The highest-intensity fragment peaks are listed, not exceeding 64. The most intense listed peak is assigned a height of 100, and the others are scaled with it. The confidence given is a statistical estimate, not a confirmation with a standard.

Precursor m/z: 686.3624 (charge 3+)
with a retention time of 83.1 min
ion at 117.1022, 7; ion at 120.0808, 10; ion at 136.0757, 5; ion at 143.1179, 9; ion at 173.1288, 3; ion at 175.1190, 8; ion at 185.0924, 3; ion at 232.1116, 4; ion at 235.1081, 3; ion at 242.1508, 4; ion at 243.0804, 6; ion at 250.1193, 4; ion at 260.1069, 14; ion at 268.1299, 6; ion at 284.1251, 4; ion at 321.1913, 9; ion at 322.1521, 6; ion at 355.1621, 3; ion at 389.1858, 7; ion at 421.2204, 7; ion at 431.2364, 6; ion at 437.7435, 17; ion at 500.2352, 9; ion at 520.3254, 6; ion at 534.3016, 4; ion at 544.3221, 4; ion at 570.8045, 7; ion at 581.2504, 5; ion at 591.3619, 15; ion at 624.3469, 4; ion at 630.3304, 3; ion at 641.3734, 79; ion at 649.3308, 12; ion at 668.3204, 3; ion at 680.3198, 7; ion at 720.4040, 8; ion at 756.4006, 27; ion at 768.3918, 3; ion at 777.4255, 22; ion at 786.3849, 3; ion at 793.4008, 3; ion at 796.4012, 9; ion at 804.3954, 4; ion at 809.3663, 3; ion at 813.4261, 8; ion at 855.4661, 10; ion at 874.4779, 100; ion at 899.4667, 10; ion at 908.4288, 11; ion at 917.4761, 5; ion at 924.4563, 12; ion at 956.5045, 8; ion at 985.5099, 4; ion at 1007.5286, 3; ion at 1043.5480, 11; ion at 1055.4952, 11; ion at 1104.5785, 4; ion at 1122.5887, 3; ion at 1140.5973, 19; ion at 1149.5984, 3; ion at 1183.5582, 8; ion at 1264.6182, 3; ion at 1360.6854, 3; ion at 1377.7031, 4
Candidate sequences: {"GIAM[Oxidation]LQSSLPSTVDPLQQR": 0.99}
Formula: C87H149N25O30S
Precursor error: +1.5 ppm
Cleavages seen: 12 of 18
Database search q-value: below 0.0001
Taxon: Pisum sativum
Measured neutral mass: 2056.065 Da
Stretches of unproven order: G1-A3, L5-Q6, S11-T12
What each peak is:
143.1179  a2
175.1190  y1
242.1508  b3
321.1913  y5^2
389.1858  b4
431.2364  y3
500.2352  int. PSTVD
544.3221  y4
570.8045  y10^2
624.3469  y5-NH3
630.3304  b6
641.3734  y5
756.4006  y6
786.3849  b8-H2O
804.3954  b8
855.4661  y7
899.4667  b9-H2O
917.4761  b9
1043.5480  y9
1122.5887  y10-H2O
1140.5973  y10
Further peaks fit a co-eluting peptide: VC[Carbamidomethyl]PSHVLDFQPGEAFVVR (3+), giving b2 260.1069, y4 520.3254, b5 581.2504, y5 591.3619, b6 680.3198, y6 720.4040, y7 777.4255, b7 793.4008, y8 874.4779, b8 908.4288, b9 1055.4952, y10 1149.5984, b10 1183.5582

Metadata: Sample organism: Lathyrus oleraceus. Conditions of this sample: material: chloroplast membrane fraction; extract: sucrose gradient membrane fraction, in-gel tryptic digest. Digestion protease: trypsin. MS/MS acquired on Orbitrap Eclipse.